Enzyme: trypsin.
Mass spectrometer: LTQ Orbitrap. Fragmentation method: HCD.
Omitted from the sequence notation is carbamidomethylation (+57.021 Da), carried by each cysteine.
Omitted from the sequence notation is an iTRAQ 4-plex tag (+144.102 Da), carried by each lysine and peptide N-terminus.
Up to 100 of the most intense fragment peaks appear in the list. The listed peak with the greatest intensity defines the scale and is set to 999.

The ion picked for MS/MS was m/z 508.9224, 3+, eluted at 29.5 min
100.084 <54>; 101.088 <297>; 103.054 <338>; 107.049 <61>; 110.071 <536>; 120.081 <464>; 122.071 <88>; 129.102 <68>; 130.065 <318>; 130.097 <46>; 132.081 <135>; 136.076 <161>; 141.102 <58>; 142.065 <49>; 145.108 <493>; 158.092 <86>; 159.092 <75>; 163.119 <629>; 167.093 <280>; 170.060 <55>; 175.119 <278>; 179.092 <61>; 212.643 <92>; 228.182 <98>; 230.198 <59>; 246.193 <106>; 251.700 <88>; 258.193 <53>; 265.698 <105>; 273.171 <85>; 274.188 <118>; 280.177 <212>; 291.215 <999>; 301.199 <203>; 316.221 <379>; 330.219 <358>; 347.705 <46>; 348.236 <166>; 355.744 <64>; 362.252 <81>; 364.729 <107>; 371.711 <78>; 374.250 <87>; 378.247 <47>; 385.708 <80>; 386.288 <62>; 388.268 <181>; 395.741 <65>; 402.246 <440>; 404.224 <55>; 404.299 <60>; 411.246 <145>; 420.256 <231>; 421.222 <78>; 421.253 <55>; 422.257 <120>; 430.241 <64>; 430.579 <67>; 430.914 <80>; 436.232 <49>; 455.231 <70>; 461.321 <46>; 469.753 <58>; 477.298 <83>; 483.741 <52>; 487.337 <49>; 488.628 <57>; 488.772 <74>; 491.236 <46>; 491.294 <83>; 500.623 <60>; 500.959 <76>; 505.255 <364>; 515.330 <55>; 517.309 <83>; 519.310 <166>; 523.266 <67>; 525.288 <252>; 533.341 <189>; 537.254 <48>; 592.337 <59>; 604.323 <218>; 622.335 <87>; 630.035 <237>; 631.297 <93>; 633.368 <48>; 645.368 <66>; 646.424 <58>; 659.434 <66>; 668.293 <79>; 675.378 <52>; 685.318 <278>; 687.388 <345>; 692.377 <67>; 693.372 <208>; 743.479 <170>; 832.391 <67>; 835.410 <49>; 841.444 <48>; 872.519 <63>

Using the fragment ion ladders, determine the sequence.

The neutral mass calculated from the precursor m/z 508.9224 and charge 3+ is 1523.745 Da.

y series, read from the C-terminus, starting from water plus a proton (19.018):
y1 175.119: +156.101 = R
y2 274.188: +99.069 = V
y3 411.246: +137.058 = H
y4 525.288: +114.042 = N
y5 685.318: +160.030 = C(+57.02)
y6 832.391: +147.073 = F
From the last y ion to the whole peptide (MH+): 692.36 = a gap that this step does not resolve

Series: b; read from: N-terminus; start: a proton (1.007):
b1 273.171: +272.164 = Q with the terminal +144.10
b2 436.232: +163.061 = Y
b3 523.266: +87.034 = S
b4 622.335: +99.069 = V
b5 693.372: +71.037 = A

The matching peptide is QYSVAFCNHVR; 1523.743 Da is its calculated mass.

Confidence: 0.99
Matched peaks: 110.071 -> imm H; 120.081 -> imm F; 136.076 -> imm Y; 145.108 -> tag ion; 158.092 -> y1-NH3; 175.119 -> y1; 273.171 -> b1; 274.188 -> y2; 411.246 -> y3; 436.232 -> b2; 505.255 -> b3-H2O; 523.266 -> b3; 525.288 -> y4; 604.323 -> b4-H2O; 622.335 -> b4; 668.293 -> y5-NH3; 685.318 -> y5; 693.372 -> b5; 832.391 -> y6